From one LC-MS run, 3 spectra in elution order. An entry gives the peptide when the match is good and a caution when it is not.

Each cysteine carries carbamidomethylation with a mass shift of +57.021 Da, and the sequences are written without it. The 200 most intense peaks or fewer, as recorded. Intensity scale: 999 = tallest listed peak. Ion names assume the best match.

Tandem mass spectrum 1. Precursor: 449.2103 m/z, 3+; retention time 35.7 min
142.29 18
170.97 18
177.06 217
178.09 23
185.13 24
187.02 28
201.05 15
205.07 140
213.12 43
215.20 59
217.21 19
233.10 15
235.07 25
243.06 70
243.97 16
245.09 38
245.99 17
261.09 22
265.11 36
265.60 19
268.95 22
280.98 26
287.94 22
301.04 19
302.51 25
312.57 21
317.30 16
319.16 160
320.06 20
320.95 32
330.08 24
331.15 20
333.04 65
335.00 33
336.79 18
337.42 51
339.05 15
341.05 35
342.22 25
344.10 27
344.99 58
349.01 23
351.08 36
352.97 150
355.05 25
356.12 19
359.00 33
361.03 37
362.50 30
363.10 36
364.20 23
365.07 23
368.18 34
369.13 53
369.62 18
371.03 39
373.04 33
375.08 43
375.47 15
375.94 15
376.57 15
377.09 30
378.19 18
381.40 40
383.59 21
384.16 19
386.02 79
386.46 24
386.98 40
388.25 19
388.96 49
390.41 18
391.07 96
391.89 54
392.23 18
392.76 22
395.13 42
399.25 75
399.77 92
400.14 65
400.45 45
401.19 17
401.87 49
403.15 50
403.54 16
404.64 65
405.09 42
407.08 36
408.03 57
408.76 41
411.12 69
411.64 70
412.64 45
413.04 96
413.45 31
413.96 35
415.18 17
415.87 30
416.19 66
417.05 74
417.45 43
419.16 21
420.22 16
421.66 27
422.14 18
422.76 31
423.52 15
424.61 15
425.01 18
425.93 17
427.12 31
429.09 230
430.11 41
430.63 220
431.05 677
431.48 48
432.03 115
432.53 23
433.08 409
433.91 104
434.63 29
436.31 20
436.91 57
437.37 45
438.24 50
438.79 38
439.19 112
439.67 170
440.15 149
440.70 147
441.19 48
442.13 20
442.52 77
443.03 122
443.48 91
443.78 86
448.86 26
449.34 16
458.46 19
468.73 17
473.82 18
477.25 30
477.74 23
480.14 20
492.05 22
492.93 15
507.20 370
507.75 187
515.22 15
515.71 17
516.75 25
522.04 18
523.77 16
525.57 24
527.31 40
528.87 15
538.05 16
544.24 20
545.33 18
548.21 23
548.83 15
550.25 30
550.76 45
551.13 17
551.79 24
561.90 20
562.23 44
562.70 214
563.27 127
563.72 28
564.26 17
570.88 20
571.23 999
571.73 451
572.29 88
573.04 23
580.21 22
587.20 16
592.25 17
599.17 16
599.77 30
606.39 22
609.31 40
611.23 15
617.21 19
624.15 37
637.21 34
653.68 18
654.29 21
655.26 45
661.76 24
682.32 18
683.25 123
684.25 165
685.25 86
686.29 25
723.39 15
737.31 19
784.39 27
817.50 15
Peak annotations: 507.20 y8 2+, 571.23 y9 2+, 205.07 b2, 609.31 b5, 352.97 b6-H2O 2+, 177.06 a2, 443.48 p-H2O 3+
Top hit: GFQYILESDHH
How sure: highly likely, 85%
Runners-up: none
Explained intensity: 17%; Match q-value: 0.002; Cleavage: one end was not made by the enzyme; Residues whose order the peaks leave open: G1-F2, Y4-I5, L6-H11

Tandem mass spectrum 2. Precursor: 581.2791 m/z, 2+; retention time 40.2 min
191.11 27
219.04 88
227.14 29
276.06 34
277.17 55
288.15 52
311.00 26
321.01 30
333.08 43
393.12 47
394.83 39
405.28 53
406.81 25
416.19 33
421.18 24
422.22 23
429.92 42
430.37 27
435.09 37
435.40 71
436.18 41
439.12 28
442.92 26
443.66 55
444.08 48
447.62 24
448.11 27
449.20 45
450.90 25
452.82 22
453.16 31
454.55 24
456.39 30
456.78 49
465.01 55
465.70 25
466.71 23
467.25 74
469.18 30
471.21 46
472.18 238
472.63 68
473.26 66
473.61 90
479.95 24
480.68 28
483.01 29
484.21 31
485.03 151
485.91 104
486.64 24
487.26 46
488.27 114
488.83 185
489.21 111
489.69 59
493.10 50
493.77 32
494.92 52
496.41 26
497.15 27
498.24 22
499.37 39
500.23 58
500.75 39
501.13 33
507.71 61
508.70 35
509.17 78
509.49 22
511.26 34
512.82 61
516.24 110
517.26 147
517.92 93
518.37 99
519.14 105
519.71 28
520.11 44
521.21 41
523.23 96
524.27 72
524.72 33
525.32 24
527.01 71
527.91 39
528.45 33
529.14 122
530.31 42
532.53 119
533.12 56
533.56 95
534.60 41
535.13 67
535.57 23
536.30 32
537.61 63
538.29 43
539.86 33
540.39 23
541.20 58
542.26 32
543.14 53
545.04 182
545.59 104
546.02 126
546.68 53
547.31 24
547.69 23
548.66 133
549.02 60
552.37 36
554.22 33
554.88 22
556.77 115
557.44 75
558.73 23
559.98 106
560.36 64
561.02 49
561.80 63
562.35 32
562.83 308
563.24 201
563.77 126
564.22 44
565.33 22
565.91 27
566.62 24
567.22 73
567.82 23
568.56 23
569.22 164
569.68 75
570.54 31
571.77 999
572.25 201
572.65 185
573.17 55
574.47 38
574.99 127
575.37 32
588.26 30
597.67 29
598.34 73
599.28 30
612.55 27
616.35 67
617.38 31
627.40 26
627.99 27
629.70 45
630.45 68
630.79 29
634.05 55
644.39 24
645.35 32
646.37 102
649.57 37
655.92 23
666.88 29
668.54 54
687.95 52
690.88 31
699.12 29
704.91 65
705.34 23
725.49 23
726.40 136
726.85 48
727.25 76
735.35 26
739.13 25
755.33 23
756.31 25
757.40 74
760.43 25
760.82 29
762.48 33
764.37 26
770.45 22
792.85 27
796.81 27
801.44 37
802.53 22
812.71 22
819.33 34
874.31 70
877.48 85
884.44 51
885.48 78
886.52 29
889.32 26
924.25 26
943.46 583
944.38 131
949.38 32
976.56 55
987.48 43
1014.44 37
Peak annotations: 726.40 y5, 943.46 y7, 472.18 y7 2+, 219.04 b2, 874.31 b7, 987.48 b8, 572.25 p-H2O 2+, 944.38 y7 M+1
Top hit: FAGCQYFLR
How sure: almost certain, 99%
Runners-up: none
Explained intensity: 12%; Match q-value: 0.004; Cleavage: one end was not made by the enzyme; Residues whose order the peaks leave open: F1-A2, G3-C4, Q5-F7

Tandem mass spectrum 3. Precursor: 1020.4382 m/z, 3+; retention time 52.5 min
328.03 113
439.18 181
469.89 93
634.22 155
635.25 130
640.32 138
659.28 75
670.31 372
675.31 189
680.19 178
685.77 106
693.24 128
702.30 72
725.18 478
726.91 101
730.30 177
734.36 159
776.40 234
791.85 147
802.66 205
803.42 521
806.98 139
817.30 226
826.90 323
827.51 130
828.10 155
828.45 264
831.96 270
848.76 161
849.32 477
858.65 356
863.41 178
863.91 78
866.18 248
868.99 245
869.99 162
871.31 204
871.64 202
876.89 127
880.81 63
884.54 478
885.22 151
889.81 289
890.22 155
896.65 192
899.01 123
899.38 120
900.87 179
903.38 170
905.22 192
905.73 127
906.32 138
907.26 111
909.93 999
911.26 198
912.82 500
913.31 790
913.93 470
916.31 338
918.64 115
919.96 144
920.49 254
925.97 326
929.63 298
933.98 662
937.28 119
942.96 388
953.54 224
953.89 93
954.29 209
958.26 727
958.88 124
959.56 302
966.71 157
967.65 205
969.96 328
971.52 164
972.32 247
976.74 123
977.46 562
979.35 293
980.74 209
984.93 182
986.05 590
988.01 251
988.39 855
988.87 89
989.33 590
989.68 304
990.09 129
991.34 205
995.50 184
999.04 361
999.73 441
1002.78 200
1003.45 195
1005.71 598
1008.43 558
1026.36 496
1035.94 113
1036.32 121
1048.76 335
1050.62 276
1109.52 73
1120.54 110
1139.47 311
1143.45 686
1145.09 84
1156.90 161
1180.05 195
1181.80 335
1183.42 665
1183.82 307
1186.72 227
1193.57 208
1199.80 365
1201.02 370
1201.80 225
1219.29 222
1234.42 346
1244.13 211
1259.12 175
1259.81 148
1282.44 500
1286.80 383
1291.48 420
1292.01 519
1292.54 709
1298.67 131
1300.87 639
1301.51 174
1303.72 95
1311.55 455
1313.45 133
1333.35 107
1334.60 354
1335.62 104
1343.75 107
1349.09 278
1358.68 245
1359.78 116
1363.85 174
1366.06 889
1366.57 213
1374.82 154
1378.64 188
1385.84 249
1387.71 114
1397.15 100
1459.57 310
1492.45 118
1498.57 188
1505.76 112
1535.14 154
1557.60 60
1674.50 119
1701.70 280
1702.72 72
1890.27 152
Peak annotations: 1026.36 y8, 1139.47 y9, 1366.57 y11, 791.85 y13 2+, 868.99 y15 2+, 986.05 y17 2+, 1050.62 y18 2+, 880.81 y23 3+, 702.30 b5, 958.26 b8, 1181.80 b21 2+
Top hit: CPCFHQGAEYAPGDTVKIGCNTCVCR as its M+2 isotope
How sure: about even, 55%
Runners-up: none

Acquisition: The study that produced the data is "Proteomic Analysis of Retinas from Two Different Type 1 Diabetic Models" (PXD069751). Sample species: Mus musculus. The study compares retinal proteomes of two mouse models of type 1 diabetic retinopathy, the genetic Ins2 Akita model and streptozotocin-induced diabetes, each against age-matched wild-type controls about 16 weeks after diabetes onset. Sample details: material: retina. The digestion used trypsin. Peptides were fragmented with CID and the spectra were recorded on Orbitrap Eclipse. Low-resolution MS/MS; allow 0.5 m/z on fragment masses.